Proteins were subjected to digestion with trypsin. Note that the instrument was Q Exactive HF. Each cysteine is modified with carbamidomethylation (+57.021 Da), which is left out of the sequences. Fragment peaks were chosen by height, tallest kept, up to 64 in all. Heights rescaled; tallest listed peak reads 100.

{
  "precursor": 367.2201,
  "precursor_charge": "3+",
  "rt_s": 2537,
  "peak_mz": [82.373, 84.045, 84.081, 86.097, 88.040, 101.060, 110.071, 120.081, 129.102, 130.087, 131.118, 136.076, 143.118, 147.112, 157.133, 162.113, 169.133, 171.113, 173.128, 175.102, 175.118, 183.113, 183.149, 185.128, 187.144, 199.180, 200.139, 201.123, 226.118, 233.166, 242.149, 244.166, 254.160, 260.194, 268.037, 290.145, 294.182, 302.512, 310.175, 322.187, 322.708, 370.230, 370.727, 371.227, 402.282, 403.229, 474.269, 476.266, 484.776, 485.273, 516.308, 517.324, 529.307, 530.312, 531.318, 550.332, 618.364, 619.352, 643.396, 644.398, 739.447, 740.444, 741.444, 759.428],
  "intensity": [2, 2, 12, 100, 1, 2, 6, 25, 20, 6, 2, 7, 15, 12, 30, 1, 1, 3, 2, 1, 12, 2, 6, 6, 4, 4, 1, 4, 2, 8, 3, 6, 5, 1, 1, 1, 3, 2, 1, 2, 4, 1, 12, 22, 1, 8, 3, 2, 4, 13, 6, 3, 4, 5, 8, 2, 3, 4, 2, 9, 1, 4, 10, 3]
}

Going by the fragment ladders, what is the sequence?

The 3+ precursor ion, m/z 367.2201, has neutral mass 1098.638 Da.

y series, C-terminal end first, starting from the mass of water plus a proton (19.018):
y1 175.118: +156.100 = R
y2 290.145: +115.027 = D
y3 403.229: +113.084 = L/I
y4 516.308: +113.079 = L/I
y5 644.398: +128.090 = K
y6 759.428: +115.030 = D
From the last y ion to the whole peptide (MH+): 340.22 = a stretch that the mass alone does not identify

These singly charged ions give only part of the sequence: [340.22 Da]DKLLDR. L stands for leucine or isoleucine, which have the same mass.

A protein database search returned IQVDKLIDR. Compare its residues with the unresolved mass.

- IQV: calculated 340.211, observed 340.22
Calculated mass 1098.640 Da; observed 1098.638 Da.

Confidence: almost certain
Matched peaks: immonium Q-NH3 (84.045) | immonium K-NH3 (84.081) | immonium L/I (86.097) | immonium D (88.040) | y1 (175.118) | b2 (242.149) | y2 (290.145) | y5++ (322.708) | y3 (403.229) | y8-H2O++ (484.776) | y8-NH3++ (485.273) | y4 (516.308) | y5 (644.398) | y6 (759.428)